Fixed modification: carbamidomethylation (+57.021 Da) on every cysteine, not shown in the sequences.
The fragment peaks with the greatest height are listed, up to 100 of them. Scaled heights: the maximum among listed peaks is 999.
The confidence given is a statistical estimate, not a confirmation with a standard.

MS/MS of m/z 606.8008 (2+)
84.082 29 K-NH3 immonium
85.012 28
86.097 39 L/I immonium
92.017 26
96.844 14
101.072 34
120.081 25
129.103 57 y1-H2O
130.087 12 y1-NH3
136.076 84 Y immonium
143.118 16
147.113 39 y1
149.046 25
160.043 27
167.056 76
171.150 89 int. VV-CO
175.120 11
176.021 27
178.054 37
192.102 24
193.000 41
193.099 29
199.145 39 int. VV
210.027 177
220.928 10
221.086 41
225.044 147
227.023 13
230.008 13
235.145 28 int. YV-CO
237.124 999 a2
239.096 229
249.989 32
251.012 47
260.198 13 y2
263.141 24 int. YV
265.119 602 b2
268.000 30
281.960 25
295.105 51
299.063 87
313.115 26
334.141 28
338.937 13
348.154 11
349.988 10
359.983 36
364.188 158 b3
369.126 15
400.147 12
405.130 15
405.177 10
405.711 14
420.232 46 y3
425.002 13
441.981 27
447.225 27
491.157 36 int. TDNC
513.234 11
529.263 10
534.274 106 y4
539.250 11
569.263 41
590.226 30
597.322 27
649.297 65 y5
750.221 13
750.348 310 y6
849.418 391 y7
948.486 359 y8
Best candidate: TYVVTDNCIK, almost certain, 99%
PTMs: only the fixed ones
Precursor error: +1.2 ppm

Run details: Digestion was done with trypsin. The mass spectrometer used for acquisition was Q Exactive.